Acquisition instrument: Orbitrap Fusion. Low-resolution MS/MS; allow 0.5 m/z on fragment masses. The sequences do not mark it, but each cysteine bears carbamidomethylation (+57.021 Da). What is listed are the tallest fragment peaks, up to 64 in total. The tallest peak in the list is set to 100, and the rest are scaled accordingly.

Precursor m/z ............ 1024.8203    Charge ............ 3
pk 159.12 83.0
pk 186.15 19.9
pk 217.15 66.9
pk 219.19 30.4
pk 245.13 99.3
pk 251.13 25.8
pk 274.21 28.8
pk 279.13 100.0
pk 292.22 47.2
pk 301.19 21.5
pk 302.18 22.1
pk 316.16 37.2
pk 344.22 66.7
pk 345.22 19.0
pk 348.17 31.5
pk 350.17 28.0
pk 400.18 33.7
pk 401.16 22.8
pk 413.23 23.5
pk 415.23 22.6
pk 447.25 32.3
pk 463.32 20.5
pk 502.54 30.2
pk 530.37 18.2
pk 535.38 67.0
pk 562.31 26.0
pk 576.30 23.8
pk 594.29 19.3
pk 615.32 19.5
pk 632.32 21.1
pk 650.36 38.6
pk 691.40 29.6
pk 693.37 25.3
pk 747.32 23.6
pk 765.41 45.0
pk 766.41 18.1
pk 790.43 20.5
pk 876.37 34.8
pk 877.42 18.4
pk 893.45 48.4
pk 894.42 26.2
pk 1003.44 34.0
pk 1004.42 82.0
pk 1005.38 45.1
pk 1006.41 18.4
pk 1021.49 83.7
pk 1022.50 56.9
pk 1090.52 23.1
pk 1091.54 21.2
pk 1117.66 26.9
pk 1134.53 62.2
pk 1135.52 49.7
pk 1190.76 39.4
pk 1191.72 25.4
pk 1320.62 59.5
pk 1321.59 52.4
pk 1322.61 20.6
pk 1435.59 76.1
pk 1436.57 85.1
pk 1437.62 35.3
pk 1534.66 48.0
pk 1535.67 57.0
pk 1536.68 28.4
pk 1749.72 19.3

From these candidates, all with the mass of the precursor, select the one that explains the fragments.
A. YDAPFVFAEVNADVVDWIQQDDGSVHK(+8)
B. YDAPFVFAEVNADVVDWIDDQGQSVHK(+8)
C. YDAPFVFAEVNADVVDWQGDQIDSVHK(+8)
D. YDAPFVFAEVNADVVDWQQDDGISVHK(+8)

Candidate A: YDAPFVFAEVNADVVDWIQQDDGSVHK(+8). In terms of matched b and y ions, the counts are 16 for A, 12 for B, 12 for C and 12 for D.

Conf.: confident, 99%
Assignments:
* 159.12 = imm(W)
* 251.13 = a2
* 274.21 = y2-H2O
* 279.13 = b2
* 292.22 = y2
* 350.17 = b3
* 447.25 = b4
* 535.38 = y5
* 576.30 = b5-H2O
* 594.29 = b5
* 632.32 = y6-H2O
* 650.36 = y6
* 693.37 = b6
* 747.32 = y7-H2O
* 765.41 = y7
* 766.41 = y7 isotope
* 876.37 = y23^3 or y8-NH3
* 893.45 = y8
* 894.42 = y8 isotope
* 1021.49 = y9
* 1022.50 = y9 isotope
* 1090.52 = b19^2
* 1134.53 = y10
* 1135.52 = y10 isotope
* 1190.76 = y21^2
* 1320.62 = y11
* 1321.59 = y11 isotope
* 1435.59 = y12
* 1436.57 = y12 isotope
* 1534.66 = y13
* 1535.67 = y13 isotope